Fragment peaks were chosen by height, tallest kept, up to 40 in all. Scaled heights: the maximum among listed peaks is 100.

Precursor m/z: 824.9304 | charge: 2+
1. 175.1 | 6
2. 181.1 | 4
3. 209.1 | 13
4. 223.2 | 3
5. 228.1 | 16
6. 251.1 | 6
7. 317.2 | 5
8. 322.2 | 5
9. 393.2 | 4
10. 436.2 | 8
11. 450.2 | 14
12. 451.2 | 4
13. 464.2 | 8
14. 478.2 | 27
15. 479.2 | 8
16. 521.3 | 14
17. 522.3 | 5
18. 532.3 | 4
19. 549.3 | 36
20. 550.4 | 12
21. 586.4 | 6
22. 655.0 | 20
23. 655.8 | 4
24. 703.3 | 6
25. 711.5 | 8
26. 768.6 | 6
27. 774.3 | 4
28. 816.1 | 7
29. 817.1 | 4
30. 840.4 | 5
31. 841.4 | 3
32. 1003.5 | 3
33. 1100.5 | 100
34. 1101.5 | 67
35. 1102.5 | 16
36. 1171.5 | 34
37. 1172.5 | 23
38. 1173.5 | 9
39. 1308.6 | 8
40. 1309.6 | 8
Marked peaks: y1+ = 175.1 | b2+ = 228.1 | y3+ = 317.2 | a4+ = 450.2 | b4+ = 478.2 | b4+ M+1 = 479.2 | a5+ = 521.3 | b5-NH3+ = 532.3 | b5+ = 549.3 | b5+ M+1 = 550.4 | y11++ = 586.4 | y12++ = 655.0 | y7+ = 703.3 | y13++ = 711.5 | y14++ = 768.6 | p-H2O++ = 816.1 | y8+ = 840.4 | y8+ M+1 = 841.4 | y9+ = 1003.5 | y10+ = 1100.5 | y10+ M+1 = 1101.5 | y11+ = 1171.5 | y11+ M+1 = 1172.5 | y12+ = 1308.6 | y12+ M+1 = 1309.6
First choice: INIHAPYHASVEAAR (high, 99%)
Modified residues: none; Chemical formula: C73H113N23O21; Error: -1.1 ppm; Share of listed intensity explained: 83%; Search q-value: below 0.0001; Measured neutral mass: 1647.846 Da; Residues whose order the peaks leave open: A9-E12

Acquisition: Digestion enzyme: trypsin. Which instrument and fragmentation? Orbitrap Fusion and HCD. Fragment m/z values are accurate only to about 0.5.